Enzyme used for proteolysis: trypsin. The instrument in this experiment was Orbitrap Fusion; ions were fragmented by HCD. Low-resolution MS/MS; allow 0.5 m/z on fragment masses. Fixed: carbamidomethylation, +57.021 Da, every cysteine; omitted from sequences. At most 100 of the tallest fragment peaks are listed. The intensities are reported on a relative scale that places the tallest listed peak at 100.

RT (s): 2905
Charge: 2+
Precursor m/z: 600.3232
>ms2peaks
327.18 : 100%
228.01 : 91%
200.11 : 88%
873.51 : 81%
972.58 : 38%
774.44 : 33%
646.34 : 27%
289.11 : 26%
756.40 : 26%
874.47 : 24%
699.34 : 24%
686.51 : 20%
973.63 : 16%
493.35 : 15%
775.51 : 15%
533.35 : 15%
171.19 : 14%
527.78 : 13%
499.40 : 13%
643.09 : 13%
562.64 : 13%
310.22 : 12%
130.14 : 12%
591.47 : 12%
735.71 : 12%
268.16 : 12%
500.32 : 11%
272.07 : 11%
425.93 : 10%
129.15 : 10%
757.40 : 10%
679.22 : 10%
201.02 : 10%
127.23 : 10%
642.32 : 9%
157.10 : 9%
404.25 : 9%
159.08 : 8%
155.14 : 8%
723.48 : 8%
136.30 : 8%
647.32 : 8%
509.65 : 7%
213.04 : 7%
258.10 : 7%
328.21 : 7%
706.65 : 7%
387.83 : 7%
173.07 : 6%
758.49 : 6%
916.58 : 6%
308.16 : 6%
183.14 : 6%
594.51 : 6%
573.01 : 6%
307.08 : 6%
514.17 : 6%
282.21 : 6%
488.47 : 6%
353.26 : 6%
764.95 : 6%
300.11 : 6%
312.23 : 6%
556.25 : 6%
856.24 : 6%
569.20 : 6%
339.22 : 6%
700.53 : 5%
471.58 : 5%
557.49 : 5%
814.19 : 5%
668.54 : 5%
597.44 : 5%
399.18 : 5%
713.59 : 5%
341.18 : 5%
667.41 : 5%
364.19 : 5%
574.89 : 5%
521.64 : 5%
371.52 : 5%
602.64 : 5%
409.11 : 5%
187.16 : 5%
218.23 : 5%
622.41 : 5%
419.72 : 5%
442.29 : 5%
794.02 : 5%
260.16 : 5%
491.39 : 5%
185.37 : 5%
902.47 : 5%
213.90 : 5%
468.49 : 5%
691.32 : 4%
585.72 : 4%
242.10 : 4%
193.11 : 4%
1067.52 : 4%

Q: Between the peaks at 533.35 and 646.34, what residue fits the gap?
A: The gap equals 112.99 and corresponds to leucine or isoleucine (L/I), which has a residue mass of 113.08.

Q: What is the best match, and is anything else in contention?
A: NLVVQIEDNR
Confidence in the match: very strong

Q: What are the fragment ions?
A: 157.10 -> y1-H2O, 200.11 -> a2, 228.01 -> b2, 289.11 -> y2, 310.22 -> b3-NH3, 327.18 -> b3, 404.25 -> y3, 533.35 -> y4, 591.47 -> prec-H2O++, 646.34 -> y5, 647.32 -> y5 M+1, 667.41 -> b6, 756.40 -> y6-H2O, 774.44 -> y6, 775.51 -> y6 M+1, 873.51 -> y7, 874.47 -> y7 M+1, 972.58 -> y8, 973.63 -> y8 M+1

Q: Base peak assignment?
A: Peak at m/z 327.18, assigned b3: the first 3 residues (NLV), charge 1+.

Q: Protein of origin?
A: Fe-S cluster assembly ATPase SufC (sufC, A0A1S1P444), residues 6 to 15.

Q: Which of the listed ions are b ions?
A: b2, b3 and b6.